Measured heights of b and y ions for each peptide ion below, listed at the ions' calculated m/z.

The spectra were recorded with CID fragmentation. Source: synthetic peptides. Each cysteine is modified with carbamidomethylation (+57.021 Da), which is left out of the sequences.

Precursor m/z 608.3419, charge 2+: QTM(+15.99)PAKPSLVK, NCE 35
[230.1135,10] b2
[246.1812,7] y2
[272.1787,1] y5(2+)
[336.2262,1] y6(2+)
[337.1705,1] b6(2+)
[359.2653,15] y3
[377.1489,13] b3
[420.2711,14] y8(2+)
[429.2129,1] b8(2+)
[446.2973,2] y4
[474.2017,1] b4
[485.7549,4] b9(2+)
[493.7888,31] y9(2+)
[535.2892,32] b10(2+)
[543.3501,62] y5
[544.3126,32] y10(2+)
[545.2388,9] b5
[671.4450,14] y6
[673.3338,4] b6
[742.4822,5] y7
[770.3865,1] b7
[839.5349,100] y8
[857.4186,2] b8
[970.5026,6] b9
[986.5703,20] y9
[1069.5710,15] b10
[1087.6180,4] y10

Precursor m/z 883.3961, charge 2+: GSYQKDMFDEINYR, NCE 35
[308.1241,2] b3
[338.1823,4] y2
[405.6762,1] b7(2+)
[436.1827,5] b4
[452.2252,16] y3
[479.2104,1] b8(2+)
[544.2475,1] y8(2+)
[564.2776,4] b5
[565.3093,19] y4
[601.2451,1] b10(2+)
[657.7872,1] b11(2+)
[665.8085,18] y10(2+)
[679.3046,15] b6
[694.3519,58] y5
[729.8377,6] y11(2+)
[796.3403,1] b13(2+)
[809.3788,33] y6
[810.3451,21] b7
[811.3694,24] y12(2+)
[854.8854,7] y13(2+)
[956.4472,39] y7
[957.4135,24] b8
[1072.4404,28] b9
[1087.4877,49] y8
[1201.4830,7] b10
[1202.5146,100] y9
[1314.5671,9] b11
[1330.6096,35] y10
[1428.6100,2] b12
[1458.6682,3] y11
[1591.6733,2] b13
[1621.7316,1] y12

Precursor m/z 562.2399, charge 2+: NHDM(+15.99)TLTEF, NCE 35
[166.0863,19] y1
[252.1091,1] b2
[295.1288,15] y2
[308.1132,1] b5(2+)
[364.6552,2] b6(2+)
[367.1360,1] b3
[396.1765,47] y3
[415.1791,9] b7(2+)
[479.7004,66] b8(2+)
[505.2184,1] y8(2+)
[509.2606,8] y4
[514.1714,7] b4
[610.3083,4] y5
[615.2191,7] b5
[728.3032,83] b6
[757.3437,1] y6
[829.3509,57] b7
[872.3706,2] y7
[958.3935,100] b8
[1009.4295,1] y8

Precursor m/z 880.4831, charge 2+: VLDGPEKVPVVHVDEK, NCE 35
[276.1554,6] y2
[328.1867,1] b3
[385.2082,1] b4
[391.1823,10] y3
[419.7371,1] b8(2+)
[468.2635,1] b9(2+)
[482.2609,1] b5
[490.2508,7] y4
[511.2875,12] y9(2+)
[567.3319,1] b11(2+)
[575.3350,3] y10(2+)
[611.3035,4] b6
[627.3097,22] y5
[635.8613,17] b12(2+)
[685.3956,7] b13(2+)
[688.3826,7] y12(2+)
[716.8934,100] y13(2+)
[726.3781,10] y6
[739.3985,12] b7
[742.9090,64] b14(2+)
[774.4069,18] y14(2+)
[807.4303,40] b15(2+)
[825.4465,5] y7
[830.9489,11] y15(2+)
[838.4669,42] b8
[922.4993,79] y8
[935.5197,2] b9
[1021.5677,20] y9
[1034.5880,12] b10
[1133.6565,23] b11
[1149.6626,11] y10
[1270.7155,13] b12
[1278.7052,2] y11
[1369.7838,15] b13
[1375.7579,4] y12
[1432.7794,2] y13
[1484.8108,13] b14
[1547.8064,2] y14
[1613.8534,1] b15

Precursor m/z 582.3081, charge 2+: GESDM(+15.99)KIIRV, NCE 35
[187.0713,5] b2
[274.1034,20] b3
[274.1874,20] y2
[314.7289,1] y5(2+)
[387.2714,26] y3
[388.2466,36] y6(2+)
[389.1303,12] b4
[389.1760,12] b7(2+)
[445.7180,6] b8(2+)
[445.7600,6] y7(2+)
[489.2761,100] y8(2+)
[500.3555,46] y4
[523.7686,51] b9(2+)
[536.1657,5] b5
[553.7974,3] y9(2+)
[628.4504,13] y5
[664.2607,4] b6
[775.4858,18] y6
[777.3447,12] b7
[890.4288,14] b8
[890.5128,14] y7
[977.5448,6] y8
[1046.5299,1] b9

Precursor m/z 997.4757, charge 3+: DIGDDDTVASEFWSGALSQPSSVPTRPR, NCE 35
[286.1397,1] b3
[363.2245,1] y6(2+)
[401.1667,3] b4
[428.2728,1] y3
[450.2565,2] y8(2+)
[498.7829,18] y9(2+)
[516.1936,5] b5
[529.3205,9] y4
[562.8122,5] y10(2+)
[606.3282,6] y11(2+)
[626.3733,4] y5
[631.2206,5] b6
[662.8702,7] y12(2+)
[698.3888,6] y13(2+)
[725.4417,1] y6
[726.8995,8] y14(2+)
[732.2682,12] b7
[770.4155,20] y15(2+)
[831.3367,30] b8
[863.4552,18] y16(2+)
[899.5057,1] y8
[902.3738,16] b9
[989.4058,9] b10
[1001.5107,4] y18(2+)
[1045.0267,100] y19(2+)
[1118.4484,3] b11
[1124.6171,2] y10
[1130.0795,73] y21(2+)
[1180.6033,45] y22(2+)
[1211.6492,1] y11
[1265.5168,3] b12
[1324.7332,1] y12
[1360.1277,10] b26(2+)
[1395.7703,9] y13
[1408.6542,2] b27(2+)
[1451.5962,3] b13
[1452.7917,2] y14
[1538.6282,2] b14
[1539.8237,1] y15
[1595.6497,1] b15
[1666.6868,2] b16
[1779.7708,1] b17
[1866.8029,1] b18
[1994.8615,1] b19